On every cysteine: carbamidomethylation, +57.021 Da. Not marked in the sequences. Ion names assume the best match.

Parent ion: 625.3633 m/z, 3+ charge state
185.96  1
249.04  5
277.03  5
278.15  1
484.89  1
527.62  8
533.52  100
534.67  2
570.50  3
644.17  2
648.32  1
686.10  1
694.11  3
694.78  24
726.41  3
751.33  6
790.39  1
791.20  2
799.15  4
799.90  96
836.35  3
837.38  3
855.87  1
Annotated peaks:
y12++ 644.17
y13++ 694.78
y14++ 751.33
y15++ 799.90
y15+++ 533.52
b2 277.03
a2 249.04
Assignment: FEPITTNALKKAKKGVE (0.90)
Mods: none; Bonds covered: 4 of 16; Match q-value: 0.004; Taxon: Schizosaccharomyces pombe

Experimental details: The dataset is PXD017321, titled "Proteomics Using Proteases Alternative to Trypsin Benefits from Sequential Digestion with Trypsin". In terms of species, the sample is from Schizosaccharomyces pombe OY26. Sample details: strain: oy26; material: whole cell lysate; extract: in-gel digest with GluC. Digested with Glu-C. The fragmentation method was CID, and the measurements were made on LTQ Orbitrap Elite. Fragment masses are of low resolution, good to about 0.5 m/z.